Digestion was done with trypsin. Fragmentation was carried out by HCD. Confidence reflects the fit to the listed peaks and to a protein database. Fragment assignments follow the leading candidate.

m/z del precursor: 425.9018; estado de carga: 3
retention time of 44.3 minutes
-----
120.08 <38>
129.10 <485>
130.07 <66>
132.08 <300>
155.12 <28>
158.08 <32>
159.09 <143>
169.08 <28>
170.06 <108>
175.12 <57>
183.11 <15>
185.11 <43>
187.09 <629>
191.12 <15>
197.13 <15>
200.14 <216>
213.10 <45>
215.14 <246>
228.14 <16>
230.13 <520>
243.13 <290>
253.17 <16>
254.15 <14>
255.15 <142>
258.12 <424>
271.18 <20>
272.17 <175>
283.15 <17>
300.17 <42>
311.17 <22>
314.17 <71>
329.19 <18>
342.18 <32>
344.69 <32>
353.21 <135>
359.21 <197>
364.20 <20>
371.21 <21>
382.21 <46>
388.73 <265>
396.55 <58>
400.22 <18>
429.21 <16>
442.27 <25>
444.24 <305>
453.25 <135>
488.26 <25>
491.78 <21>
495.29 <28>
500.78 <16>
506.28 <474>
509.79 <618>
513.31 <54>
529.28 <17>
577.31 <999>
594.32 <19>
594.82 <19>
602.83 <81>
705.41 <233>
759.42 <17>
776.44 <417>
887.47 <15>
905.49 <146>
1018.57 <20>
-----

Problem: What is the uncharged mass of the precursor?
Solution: The expression (m/z − 1.00728) × 3 evaluates to 1274.684 Da.

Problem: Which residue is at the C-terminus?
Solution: Arginine, symbol R.

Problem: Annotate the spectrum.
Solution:
120.08: imm. F
159.09: imm. W
175.12: y1
200.14: int. AK
215.14: int. LE-CO
230.13: a2
243.13: int. LE
255.15: y2-NH3
258.12: b2
271.18: int. AKA
272.17: y2
300.17: int. WL
311.17: int. EAK-H2O
314.17: int. LEA
329.19: int. EAK
342.18: y3-NH3
344.69: y6-NH3 2+
353.21: y6 2+
359.21: y3
371.21: b3
388.73: y7 2+
400.22: int. EAKA
429.21: int. WLE
442.27: int. LEAK
444.24: y8-H2O 2+
453.25: y8 2+
488.26: y4-H2O
500.78: y9-H2O 2+
506.28: y4
509.79: y9 2+
577.31: y5
594.32: y10-NH3 2+
594.82: y10-NH3 2+ M+1
602.83: y10 2+
705.41: y6
759.42: y7-NH3
776.44: y7
887.47: y8-H2O
905.49: y8
1018.57: y9

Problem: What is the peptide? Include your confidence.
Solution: {"AWLEAKAFSPR": "99%"}

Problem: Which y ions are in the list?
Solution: y1, y2, y3, y4, y5, y6, y7, y8, y9 and y10.

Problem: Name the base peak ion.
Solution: m/z 577.31 corresponds to y5, i.e. the last 5 residues (AFSPR), charge 1+.

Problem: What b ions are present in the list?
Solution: b2 and b3.